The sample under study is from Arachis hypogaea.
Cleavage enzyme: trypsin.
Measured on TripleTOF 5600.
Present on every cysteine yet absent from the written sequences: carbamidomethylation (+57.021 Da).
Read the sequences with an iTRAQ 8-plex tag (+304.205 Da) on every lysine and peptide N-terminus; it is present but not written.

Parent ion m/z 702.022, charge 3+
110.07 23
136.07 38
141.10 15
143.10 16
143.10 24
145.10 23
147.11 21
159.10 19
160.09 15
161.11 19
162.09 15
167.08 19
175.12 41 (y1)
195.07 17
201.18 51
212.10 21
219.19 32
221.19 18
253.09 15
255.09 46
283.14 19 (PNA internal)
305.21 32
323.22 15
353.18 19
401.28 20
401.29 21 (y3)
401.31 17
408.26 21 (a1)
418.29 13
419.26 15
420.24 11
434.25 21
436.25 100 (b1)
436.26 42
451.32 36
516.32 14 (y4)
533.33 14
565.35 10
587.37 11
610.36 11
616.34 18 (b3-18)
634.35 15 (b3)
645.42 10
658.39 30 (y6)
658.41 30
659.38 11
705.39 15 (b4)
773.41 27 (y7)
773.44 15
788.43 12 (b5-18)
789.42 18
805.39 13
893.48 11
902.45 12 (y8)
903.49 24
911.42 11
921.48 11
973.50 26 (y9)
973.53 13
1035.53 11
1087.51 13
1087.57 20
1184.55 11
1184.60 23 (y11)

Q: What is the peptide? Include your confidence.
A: MPTATNPNAEDAADLLR
Estimated confidence: 99%
Alternatives: none found

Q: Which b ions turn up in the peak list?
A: b1, b3 and b4.

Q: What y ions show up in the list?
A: y1, y3, y4, y6, y7, y8, y9 and y11.